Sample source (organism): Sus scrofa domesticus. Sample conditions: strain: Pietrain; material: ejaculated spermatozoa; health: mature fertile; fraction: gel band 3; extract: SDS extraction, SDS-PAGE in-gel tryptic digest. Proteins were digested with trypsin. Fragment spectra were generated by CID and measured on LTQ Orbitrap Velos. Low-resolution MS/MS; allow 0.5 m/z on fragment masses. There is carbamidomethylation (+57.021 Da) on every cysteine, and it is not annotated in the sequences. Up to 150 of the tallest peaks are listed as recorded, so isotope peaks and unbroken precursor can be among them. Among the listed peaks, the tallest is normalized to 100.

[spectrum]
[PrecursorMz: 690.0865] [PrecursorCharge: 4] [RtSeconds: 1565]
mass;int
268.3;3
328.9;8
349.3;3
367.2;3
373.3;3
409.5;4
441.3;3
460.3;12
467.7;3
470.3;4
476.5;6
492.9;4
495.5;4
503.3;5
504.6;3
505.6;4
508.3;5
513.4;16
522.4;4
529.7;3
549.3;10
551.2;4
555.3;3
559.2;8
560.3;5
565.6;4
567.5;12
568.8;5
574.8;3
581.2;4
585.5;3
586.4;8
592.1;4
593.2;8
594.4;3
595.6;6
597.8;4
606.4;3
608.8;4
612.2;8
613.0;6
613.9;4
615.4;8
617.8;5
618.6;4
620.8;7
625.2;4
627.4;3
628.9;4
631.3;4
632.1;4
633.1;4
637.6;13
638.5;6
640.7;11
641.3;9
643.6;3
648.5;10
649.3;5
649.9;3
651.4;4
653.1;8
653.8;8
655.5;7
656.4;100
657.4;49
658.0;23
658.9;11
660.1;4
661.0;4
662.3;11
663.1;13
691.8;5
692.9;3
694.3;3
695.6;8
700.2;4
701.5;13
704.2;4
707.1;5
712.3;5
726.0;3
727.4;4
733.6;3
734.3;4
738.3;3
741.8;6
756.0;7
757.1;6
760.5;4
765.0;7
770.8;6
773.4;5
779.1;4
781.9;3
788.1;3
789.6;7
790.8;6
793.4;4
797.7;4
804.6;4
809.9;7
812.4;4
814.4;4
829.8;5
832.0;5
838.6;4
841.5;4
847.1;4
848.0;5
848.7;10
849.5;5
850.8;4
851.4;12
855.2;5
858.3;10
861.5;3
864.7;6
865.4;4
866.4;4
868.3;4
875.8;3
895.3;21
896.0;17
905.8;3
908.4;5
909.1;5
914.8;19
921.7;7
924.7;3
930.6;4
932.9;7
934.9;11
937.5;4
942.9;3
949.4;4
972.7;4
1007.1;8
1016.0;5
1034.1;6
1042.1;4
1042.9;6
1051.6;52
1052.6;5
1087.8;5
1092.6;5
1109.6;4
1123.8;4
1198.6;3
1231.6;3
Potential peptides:
#1 SQSARPESSIGESSKEEPGSAPVSPTR - 99%
Mods: none
Elemental formula: C112H185N35O46
Monoisotopic mass: 2756.3213 Da
Precursor error: -1.6 ppm
Intensity explained: 33%
Bonds covered: 12 of 26
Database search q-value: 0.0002
Observed mass: 2756.317 Da
Order not shown by the fragments: S1-P6, E7-S9, G11-E12, S13-E16, P18-G19, P25-R27
What each peak is:
373.3  y3 +PTR
460.3  y4 +S
559.2  y5 +V
656.4  y6 +P
727.4  y7 +A
814.4  y8 +S
549.3  y11^2+ +EPG
858.3  y17^2+
914.8  y18^2+ +I
627.4  b6
615.4  b12^2+
895.3  b17^2+
1051.6  b21^2+
701.5  b21^3+
934.9  b18-H2O^2+
1007.1  b20-H2O^2+
513.4  b5-NH3 or b10-H2O^2+
657.4  y6 isotope